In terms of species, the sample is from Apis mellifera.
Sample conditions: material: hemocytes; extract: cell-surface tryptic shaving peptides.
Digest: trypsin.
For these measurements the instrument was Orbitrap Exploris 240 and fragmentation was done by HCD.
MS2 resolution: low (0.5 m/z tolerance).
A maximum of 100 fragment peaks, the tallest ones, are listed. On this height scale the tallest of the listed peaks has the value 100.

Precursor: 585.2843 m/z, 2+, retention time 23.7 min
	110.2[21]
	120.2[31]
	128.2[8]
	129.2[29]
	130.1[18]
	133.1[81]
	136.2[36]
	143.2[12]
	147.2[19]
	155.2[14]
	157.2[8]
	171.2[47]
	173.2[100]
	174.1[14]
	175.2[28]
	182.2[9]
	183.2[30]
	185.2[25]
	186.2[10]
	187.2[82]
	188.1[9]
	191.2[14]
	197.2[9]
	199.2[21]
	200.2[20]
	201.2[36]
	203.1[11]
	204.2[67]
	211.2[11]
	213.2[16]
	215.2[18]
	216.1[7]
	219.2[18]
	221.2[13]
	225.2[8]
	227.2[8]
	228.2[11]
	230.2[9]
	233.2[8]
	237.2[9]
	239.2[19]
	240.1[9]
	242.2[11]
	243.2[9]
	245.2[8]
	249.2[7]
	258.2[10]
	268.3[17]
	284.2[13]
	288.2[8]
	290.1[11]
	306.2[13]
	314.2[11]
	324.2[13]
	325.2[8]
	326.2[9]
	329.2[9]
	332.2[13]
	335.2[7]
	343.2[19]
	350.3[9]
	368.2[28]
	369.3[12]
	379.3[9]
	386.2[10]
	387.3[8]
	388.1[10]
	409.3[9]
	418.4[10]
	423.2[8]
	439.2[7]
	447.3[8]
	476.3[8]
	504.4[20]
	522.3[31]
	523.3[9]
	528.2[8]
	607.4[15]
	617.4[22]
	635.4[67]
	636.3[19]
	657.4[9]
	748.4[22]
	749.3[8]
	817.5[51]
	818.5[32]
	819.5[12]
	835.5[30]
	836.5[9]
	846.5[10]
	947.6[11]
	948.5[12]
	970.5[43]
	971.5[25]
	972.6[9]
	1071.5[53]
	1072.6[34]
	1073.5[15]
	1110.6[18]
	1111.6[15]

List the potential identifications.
{"HTEPGILSMAN": "firm, 99%"}

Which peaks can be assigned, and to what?
y1+ (133.1), b6+ (635.4), y2+ (204.2), b8-H2O+ (817.5), b8-H2O+ M+1 (818.5), b5+ (522.3), b8+ (835.5), b3+ (368.2), b7+ (748.4), b6-H2O+ (617.4), b5-H2O+ (504.4), b6+ M+1 (636.3), b2+ (239.2), b2-H2O+ (221.2), b9-H2O+ (948.5), a2+ (211.2), b8+ M+1 (836.5), b5+ M+1 (523.3), b3-H2O+ (350.3), b4-H2O+ (447.3), b7+ M+1 (749.3), y3+ (335.2)

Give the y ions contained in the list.
y1, y2 and y3.

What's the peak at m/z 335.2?
m/z 335.2 is labelled y3+, which refers to the last 3 residues (MAN), charge 1+.

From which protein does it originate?
Peptidyl-prolyl cis-trans isomerase (409890, A0A7M7R6M6), residues 137 to 147.